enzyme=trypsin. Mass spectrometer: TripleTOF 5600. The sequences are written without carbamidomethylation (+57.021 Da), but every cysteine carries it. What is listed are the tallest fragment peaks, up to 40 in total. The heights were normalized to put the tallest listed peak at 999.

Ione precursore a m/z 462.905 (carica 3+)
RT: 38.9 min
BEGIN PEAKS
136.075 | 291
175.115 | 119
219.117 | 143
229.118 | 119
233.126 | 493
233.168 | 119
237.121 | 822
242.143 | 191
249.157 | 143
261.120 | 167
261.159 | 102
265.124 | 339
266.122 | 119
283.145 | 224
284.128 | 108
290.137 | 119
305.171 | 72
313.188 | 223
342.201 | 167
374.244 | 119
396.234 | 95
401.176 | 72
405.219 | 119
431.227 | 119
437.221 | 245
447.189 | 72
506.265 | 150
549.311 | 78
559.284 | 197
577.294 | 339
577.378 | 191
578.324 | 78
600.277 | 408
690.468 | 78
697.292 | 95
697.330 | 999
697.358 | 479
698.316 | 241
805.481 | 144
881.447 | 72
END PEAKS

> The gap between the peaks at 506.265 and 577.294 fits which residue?
gap=71.029; residue=alanine (A); residue mass=71.037

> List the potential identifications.
TYLQALPYFDR
P(correct): 99%

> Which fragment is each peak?
y5	697.330
a2	237.121
y4	600.277
b2	265.124
b5	577.294
Y immonium	136.075
y3	437.221
internal-LQA	313.188
b5-H2O	559.284
b4	506.265
y7	881.447

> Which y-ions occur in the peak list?
y3, y4, y5 and y7.

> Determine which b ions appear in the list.
b2, b4 and b5.

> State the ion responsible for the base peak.
m/z 697.330 represents y5, namely the last 5 residues (PYFDR), charge 1+.